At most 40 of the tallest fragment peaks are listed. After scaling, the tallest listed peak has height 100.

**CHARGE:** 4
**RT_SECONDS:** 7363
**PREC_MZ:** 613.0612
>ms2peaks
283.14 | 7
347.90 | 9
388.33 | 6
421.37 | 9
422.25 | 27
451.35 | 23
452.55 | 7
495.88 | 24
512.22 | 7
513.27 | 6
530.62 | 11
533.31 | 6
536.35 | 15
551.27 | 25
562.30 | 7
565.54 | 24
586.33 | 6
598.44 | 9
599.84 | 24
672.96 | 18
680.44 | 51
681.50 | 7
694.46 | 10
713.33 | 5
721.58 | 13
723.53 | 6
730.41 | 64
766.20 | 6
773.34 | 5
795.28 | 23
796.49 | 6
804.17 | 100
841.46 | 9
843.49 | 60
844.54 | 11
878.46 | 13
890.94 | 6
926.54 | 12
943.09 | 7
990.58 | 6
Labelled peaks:
451.35	y1
565.54	y2
283.14	y2^2
694.46	y3
347.90	y3^2
841.46	y4
421.37	y4^2
551.27	y6^2
672.96	y8^2
730.41	y9^2
804.17	y10^2
533.31	b2
680.44	b3
843.49	b4
422.25	b4^2
990.58	b5
495.88	b5^2
723.53	b9^2
878.46	b11^2
943.09	b12^2
721.58	y9-18^2
681.50	b3+i
844.54	b4+i
What it could be:
#1 [TMTpro]-IDFYFDENPYFENK[TMTpro] (prob. 0.99)
Intensity explained: 77%
Cleavages seen: 11 of 13
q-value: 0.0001

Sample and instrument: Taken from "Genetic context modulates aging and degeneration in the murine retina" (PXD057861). Species sampled: Mus musculus. Proteomics part of a multi-omics study of retinal aging across nine genetically diverse mouse strains (C57BL/6J, 129S1/SvImJ, NZO/HlLtJ, WSB/EiJ, CAST/EiJ, PWK/PhJ, NOD/ShiLtJ, A/J, BALB/cJ) at 4, 12 and 18+ months in both sexes. Retinal samples were randomized into TMTpro 16-plex multiplexes with a pooled carrier channel, so each run mixes strains and ages. Protease: trypsin. Fragment spectra were generated by CID and measured on Orbitrap Eclipse. Fragment masses are of low resolution, good to about 0.5 m/z.